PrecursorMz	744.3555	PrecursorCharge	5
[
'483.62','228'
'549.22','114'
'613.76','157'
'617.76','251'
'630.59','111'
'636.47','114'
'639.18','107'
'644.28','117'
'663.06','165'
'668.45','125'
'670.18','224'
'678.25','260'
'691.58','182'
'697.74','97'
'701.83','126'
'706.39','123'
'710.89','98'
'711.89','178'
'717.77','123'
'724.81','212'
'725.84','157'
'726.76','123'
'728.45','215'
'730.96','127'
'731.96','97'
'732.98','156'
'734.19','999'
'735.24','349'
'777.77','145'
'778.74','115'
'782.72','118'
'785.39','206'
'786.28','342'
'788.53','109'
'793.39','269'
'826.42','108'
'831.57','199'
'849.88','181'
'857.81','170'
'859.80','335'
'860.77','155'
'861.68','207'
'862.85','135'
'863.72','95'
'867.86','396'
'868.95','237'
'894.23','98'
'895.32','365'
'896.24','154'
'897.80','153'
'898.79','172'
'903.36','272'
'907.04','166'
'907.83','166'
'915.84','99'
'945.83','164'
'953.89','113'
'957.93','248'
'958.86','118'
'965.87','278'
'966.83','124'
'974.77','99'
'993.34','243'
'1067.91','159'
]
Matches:
1) KPEEIGAGDQGHM(ox)FGYATDETEELMPLSHVLATK 75%
2) KPEEIGAGDQGHMFGYATDETEELM(ox)PLSHVLATK 25%
Ions assigned (top candidate):
mz,ion
668.45,y6
786.28,b15++
867.86,b16++ +Y

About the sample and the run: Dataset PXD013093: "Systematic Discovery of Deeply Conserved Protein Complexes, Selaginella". Biological source: Selaginella moellendorffii. Protease for the digest: trypsin. The experiment used Orbitrap Fusion Lumos as its mass spectrometer. Expect fragment mass errors of up to 0.5 m/z.